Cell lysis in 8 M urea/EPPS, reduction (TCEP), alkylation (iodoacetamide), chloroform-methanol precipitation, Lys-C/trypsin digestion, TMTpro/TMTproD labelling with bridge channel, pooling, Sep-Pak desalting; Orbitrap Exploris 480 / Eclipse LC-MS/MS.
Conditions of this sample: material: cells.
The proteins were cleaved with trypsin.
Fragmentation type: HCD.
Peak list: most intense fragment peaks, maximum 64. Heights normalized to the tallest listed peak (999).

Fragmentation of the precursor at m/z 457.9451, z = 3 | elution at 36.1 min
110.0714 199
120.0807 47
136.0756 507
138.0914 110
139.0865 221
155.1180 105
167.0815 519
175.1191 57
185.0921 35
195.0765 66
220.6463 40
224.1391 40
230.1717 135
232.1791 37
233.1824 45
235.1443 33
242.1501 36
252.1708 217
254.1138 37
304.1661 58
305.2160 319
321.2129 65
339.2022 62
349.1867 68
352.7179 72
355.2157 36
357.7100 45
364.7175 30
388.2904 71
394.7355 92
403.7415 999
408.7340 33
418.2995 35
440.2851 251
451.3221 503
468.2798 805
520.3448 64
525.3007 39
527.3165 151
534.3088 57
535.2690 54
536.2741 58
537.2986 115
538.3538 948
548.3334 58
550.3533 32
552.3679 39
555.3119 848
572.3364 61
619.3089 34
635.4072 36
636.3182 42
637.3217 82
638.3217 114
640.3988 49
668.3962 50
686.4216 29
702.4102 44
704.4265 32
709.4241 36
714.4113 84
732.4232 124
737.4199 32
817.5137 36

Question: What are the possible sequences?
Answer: [TMTpro]-YSLS[Dehydrated]PSK[TMTpro] - high, 90%

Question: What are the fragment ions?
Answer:
- 136.0756: imm Y
- 139.0865: int. S[Dehydrated]P-28
- 167.0815: int. S[Dehydrated]P
- 185.0921: int. PS
- 254.1138: int. S[Dehydrated]PS
- 305.2160: intact tag
- 352.7179: y(4)^2+
- 440.2851: a(1)
- 451.3221: y(1)
- 468.2798: b(1)
- 520.3448: y(2)-18
- 527.3165: a(2)
- 537.2986: b(2)-18
- 538.3538: y(2)
- 555.3119: b(2)
- 635.4072: y(3)
- 640.3988: a(3)
- 668.3962: b(3)
- 686.4216: y(4)-18
- 704.4265: y(4)
- 709.4241: a(4)
- 737.4199: b(4)
- 817.5137: y(5)

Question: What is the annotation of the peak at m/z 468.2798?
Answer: The peak at m/z 468.2798 belongs to b(1), i.e. the first residue (Y), charge 1+.

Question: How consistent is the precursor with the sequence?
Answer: With a calculated m/z of 457.9424, the error comes to +5.8 ppm.